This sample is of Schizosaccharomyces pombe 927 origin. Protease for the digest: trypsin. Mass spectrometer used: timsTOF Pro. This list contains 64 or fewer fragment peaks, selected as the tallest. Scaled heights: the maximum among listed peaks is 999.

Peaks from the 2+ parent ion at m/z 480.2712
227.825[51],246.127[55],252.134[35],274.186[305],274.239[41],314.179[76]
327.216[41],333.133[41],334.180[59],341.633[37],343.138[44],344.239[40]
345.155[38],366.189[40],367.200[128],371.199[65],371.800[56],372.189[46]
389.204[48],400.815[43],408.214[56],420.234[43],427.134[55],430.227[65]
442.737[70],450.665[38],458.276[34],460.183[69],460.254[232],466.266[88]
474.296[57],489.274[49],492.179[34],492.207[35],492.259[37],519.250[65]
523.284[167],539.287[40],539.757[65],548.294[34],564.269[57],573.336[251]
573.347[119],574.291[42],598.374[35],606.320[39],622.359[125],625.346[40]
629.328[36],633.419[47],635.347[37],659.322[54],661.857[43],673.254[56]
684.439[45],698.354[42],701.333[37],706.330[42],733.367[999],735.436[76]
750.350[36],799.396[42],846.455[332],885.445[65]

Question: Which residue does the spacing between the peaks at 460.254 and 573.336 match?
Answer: Spacing 113.082 -> leucine or isoleucine (L/I), residue mass 113.084.

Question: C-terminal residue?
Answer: It is arginine (R).

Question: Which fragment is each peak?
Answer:
274.186 y2 +VR
460.254 y4 +AD
573.336 y5 +I
733.367 y6 +C[+57.0215]
846.455 y7 +L
371.199 y3-H2O
372.189 y3-NH3
460.183 internal-C[+57.0215]IAD

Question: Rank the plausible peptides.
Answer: ILC[+57.0215]IADVR
Confidence in the match: confident
Also possible: n/a

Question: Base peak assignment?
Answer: The ion y6 accounts for m/z 733.367: the last 6 residues (CIADVR), charge 1+.

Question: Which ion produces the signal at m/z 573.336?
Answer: Peak at m/z 573.336, assigned y5: the last 5 residues (IADVR), charge 1+.

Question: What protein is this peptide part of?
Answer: Uncharacterized protein C16H5.12c (SPBC16H5.12c, O42947), residues 51 to 58.

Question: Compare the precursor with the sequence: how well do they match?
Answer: Theoretical m/z 480.2708; mass error +0.9 ppm.